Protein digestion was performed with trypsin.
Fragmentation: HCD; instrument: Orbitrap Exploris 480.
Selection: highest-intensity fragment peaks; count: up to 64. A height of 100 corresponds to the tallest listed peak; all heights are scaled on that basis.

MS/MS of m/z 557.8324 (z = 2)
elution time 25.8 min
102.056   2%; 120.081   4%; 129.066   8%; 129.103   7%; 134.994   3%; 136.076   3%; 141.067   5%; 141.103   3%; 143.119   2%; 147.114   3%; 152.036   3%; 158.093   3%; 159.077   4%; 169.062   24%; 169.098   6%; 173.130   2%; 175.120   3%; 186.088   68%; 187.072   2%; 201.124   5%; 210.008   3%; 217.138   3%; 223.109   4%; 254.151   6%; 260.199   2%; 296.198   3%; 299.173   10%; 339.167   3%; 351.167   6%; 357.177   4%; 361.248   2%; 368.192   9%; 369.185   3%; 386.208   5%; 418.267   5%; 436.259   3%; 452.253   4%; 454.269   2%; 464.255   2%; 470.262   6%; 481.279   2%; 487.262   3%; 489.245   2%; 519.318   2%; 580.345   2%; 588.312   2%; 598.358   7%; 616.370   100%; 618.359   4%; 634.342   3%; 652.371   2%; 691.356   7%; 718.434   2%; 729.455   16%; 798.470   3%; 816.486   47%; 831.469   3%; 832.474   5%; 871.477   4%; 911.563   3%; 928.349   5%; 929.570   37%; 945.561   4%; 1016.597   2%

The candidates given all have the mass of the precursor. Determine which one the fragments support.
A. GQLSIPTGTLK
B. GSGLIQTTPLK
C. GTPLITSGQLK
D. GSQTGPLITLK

A fits best. Compare the matched b and y ions: 12 for A, 2 for B, 3 for C and 3 for D.

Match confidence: 99%
Labelled peaks: {"y6": 616.370, "b2": 186.088, "y8": 816.486, "y9": 929.570, "b2-NH3": 169.062, "y7": 729.455, "b3": 299.173, "b4-H2O": 368.192, "y6-H2O": 598.358, "y1-H2O": 129.103, "int. PTGTL": 470.262, "y4": 418.267, "int. TG-H2O": 141.067, "int. LS": 201.124, "b4": 386.208, "int. PTGT": 357.177, "int. TG": 159.077, "a2": 158.093, "y1": 147.114, "y9-H2O": 911.563, "y8-H2O": 798.470, "y2": 260.199, "b5-H2O": 481.279, "y5": 519.318, "int. LS-CO": 173.130, "y3": 361.248}